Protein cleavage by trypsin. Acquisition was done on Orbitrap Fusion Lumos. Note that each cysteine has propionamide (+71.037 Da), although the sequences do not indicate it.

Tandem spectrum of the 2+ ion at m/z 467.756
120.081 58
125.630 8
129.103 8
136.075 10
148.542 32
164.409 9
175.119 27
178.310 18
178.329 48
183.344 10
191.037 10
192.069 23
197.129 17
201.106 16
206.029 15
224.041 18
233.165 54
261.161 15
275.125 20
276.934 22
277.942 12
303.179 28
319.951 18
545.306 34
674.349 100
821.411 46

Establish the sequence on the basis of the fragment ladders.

The neutral mass calculated from the precursor m/z 467.756 and charge 2+ is 933.497 Da.

y series, C-terminal end first, starting from the mass of water plus a proton (19.018):
y1 175.119: +156.101 = R
y2 303.179: +128.060 = Q
y4 545.306: +242.127 = tentatively E + L/I, or K + N, order unknown
y5 674.349: +129.043 = E
y6 821.411: +147.062 = F
Subtract the last y ion from the whole peptide (MH+): 113.09 = L/I

Together the steps give LFE[gap 242.127]QR, with each open stretch written as its mass. Mass does not tell L from I, so L stands for either.

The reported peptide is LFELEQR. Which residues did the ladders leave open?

LE weighs 242.127, for the gap of 242.127.
Peptide mass: 933.492 Da (calculated).

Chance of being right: 0.98
Ion assignments: 175.119 is y1, 303.179 is y2, 545.306 is y4, 674.349 is y5, 821.411 is y6, 261.161 is b2, 233.165 is a2, 120.081 is imm F